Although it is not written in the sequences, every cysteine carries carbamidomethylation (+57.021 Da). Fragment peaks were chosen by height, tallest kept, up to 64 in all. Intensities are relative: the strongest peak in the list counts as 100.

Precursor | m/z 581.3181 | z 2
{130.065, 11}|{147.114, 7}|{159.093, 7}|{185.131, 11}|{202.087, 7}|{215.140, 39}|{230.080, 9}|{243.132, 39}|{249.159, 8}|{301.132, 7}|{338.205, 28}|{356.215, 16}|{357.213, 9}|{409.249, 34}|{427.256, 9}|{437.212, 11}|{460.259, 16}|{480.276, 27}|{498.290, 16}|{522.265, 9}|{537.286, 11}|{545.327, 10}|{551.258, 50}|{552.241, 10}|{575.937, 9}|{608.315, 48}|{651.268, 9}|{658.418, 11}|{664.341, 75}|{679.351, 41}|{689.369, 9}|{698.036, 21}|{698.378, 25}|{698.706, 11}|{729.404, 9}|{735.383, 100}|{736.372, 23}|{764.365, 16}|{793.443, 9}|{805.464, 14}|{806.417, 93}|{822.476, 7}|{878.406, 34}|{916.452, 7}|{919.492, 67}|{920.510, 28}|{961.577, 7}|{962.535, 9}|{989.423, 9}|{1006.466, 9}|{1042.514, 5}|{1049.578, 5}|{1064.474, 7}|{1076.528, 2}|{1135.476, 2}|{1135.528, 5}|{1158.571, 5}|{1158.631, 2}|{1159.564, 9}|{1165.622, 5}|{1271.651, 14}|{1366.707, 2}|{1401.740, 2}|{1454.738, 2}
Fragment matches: 437.212 = y3 +FDR; 551.258 = y4 +N; 664.341 = y5 +I; 735.383 = y6 +A; 806.417 = y7 +A; 919.492 = y8 +L; 460.259 = y8++; 243.132 = b2 +EI; 356.215 = b3 +L; 427.256 = b4 +A; 498.290 = b5 +A; 338.205 = b3-H2O; 409.249 = b4-H2O; 480.276 = b5-H2O; 215.140 = a2
Leading candidate: EILAAINFDR, 99%
Molecular formula: C52H84N14O16 | Monoisotopic mass: 1160.6190 Da | Error: +2.3 ppm | Measured neutral mass: 1160.622 Da | Order taken from the database: E1-I2, F8-R10
Further peaks fit a co-eluting peptide: ERSDYLNWAAQSFR (3+, m/z 581.61): 608.315 = y5; 679.351 = y6; 878.406 = b7; 1064.474 = b8

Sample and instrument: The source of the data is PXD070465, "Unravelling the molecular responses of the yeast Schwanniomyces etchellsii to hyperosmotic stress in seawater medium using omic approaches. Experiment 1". Proteins were cut into peptides with trypsin. Run on TripleTOF 6600+.